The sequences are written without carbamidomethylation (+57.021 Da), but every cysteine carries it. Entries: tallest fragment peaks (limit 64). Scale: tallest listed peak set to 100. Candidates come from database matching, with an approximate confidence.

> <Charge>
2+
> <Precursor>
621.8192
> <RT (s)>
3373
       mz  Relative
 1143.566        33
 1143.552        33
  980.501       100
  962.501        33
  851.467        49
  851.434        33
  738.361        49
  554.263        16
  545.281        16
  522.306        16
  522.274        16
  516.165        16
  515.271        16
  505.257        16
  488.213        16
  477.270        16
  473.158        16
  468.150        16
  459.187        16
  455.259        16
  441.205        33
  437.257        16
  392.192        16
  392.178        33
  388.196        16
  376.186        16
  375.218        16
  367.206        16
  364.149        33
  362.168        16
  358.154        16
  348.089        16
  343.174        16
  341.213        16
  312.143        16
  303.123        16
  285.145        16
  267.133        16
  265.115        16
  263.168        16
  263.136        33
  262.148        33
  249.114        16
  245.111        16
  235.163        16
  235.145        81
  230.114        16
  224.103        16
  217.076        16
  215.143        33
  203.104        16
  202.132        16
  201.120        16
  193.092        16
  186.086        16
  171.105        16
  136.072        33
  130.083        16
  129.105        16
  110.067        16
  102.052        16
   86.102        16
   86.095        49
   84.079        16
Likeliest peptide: VYELSEFLDK, confident, 99%
Chemical formula: C58H87N11O19
Bonds covered: 5 of 9
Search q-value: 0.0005
Neutral mass: 1241.624 Da
Peak identities:
imm. K-NH3: 84.079
imm. L/I: 86.095
y1-NH3: 130.083
imm. Y: 136.072
a2: 235.145
y2-NH3: 245.111
b2: 263.136
int SEF: 364.149
y3: 375.218
int FLD: 376.186
b3: 392.178
a4: 477.270
b4: 505.257
y6: 738.361
y7: 851.467
y8-H2O: 962.501
y8: 980.501
y9: 1143.552

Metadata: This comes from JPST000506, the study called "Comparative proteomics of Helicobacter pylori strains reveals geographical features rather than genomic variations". Sample details: organism: Helicobacter pylori. Digestion of the proteins employed trypsin.